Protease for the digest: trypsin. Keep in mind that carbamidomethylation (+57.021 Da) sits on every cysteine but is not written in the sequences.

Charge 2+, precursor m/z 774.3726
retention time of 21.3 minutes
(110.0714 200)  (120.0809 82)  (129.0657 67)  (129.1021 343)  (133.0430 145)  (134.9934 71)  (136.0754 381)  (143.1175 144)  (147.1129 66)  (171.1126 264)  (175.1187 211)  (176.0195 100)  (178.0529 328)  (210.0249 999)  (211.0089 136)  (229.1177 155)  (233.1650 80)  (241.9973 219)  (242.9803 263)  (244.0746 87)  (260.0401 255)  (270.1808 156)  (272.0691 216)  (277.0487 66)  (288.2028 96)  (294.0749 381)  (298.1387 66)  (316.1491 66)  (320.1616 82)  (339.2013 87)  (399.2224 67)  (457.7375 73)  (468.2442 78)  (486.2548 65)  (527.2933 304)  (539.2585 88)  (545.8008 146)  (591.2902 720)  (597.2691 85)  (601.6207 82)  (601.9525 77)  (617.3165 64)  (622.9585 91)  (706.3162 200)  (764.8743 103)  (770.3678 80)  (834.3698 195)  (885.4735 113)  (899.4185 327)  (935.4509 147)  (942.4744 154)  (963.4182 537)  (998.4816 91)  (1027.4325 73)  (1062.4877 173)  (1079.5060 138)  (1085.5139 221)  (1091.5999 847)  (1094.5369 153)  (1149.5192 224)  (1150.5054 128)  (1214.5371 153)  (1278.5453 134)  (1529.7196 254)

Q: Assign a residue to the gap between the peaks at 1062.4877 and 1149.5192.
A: The match is serine (S): gap 87.0315, residue mass 87.0320.

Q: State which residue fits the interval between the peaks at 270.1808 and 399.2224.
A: Gap: 129.0416 | Match: glutamate (E) | Residue mass: 129.0426

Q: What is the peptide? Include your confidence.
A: GIVESVEQDPATM(ox)R
Reliability: firm

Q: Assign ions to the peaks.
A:
  143.1175 a2
  171.1126 b2
  175.1187 y1
  270.1808 b3
  298.1387 internal-VES-H2O
  316.1491 internal-VES
  399.2224 b4
  468.2442 b5-H2O
  486.2548 b5
  527.2933 y5-CH4SO
  591.2902 y5
  706.3162 y6
  834.3698 y7
  899.4185 y8-CH4SO
  963.4182 y8
  998.4816 y9-CH4SO
  1062.4877 y9
  1085.5139 y10-CH4SO
  1149.5192 y10